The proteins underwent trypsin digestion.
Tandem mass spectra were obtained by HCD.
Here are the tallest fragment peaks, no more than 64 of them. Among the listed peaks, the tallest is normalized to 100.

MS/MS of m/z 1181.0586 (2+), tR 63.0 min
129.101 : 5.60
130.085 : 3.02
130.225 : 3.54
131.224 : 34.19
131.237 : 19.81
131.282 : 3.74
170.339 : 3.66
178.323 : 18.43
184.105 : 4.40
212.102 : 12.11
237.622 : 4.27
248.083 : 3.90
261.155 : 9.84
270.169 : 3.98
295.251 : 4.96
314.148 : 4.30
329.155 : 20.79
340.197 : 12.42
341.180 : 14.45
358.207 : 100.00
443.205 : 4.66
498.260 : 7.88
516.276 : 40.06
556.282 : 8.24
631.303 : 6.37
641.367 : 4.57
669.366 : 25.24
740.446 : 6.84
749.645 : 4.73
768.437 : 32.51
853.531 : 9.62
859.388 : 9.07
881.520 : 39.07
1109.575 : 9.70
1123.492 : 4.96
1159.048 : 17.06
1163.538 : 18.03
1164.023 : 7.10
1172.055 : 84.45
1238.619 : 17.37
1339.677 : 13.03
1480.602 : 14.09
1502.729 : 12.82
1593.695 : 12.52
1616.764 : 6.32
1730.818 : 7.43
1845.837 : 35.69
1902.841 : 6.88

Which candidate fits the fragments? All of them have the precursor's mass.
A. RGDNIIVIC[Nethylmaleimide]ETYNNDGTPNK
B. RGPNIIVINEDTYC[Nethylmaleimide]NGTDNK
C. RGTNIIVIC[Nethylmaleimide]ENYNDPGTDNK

The answer is RGDNIIVIC[Nethylmaleimide]ETYNNDGTPNK, option A.

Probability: 0.99
Fragment matches: y1-H2O at 129.101, y1-NH3 at 130.085, internal-PN at 212.102, y2 at 261.155, b3 at 329.155, y3-H2O at 340.197, y3-NH3 at 341.180, y3 at 358.207, b4 at 443.205, y5-H2O at 498.260, y5 at 516.276, b5 at 556.282, y6 at 631.303, a6 at 641.367, b6 at 669.366, b7 at 768.437, y8 at 859.388, b8 at 881.520, b9 at 1109.575, y10 at 1123.492, precursor-H2O^2 at 1172.055, b10 at 1238.619, b11 at 1339.677, y12 at 1480.602, b12 at 1502.729, y13 at 1593.695, b13 at 1616.764, b14 at 1730.818, b15 at 1845.837, b16 at 1902.841